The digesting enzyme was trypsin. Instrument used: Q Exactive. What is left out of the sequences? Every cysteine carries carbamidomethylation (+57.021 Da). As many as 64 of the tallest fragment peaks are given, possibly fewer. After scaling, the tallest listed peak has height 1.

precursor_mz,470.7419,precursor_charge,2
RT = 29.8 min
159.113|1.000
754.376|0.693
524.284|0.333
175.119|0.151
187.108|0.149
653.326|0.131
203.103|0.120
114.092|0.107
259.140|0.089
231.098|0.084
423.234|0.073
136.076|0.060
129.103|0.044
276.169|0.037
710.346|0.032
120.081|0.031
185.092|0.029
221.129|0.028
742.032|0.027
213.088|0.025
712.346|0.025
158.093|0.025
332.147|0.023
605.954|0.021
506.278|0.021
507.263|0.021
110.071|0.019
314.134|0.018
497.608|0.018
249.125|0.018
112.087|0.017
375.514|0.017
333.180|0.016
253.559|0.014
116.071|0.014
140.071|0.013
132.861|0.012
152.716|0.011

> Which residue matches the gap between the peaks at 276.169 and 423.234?
The spacing of 147.065 matches phenylalanine (F), whose residue mass is 147.068.

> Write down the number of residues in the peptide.
The peptide is 8 residues long.

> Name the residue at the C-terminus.
Residue: arginine (R).

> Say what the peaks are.
y(1)+ (175.119); y(2)+ (276.169); y(3)+ (423.234); y(4)+ (524.284); y(5)+ (653.326); y(6)+ (754.376); b(2)+ (187.108); y(1)-NH3+ (158.093); y(2)-NH3+ (259.140); y(4)-H2O+ (506.278); y(4)-NH3+ (507.263); a(2)+ (159.113); int. TE-CO (203.103); int. TE-H2O (213.088); int. TF-CO (221.129); int. TE (231.098); int. TF (249.125); int. TET-H2O (314.134); int. TET (332.147); imm. R-NH3 (112.087); imm. F (120.081)

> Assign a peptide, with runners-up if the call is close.
SVTETFTR - almost certain, 99%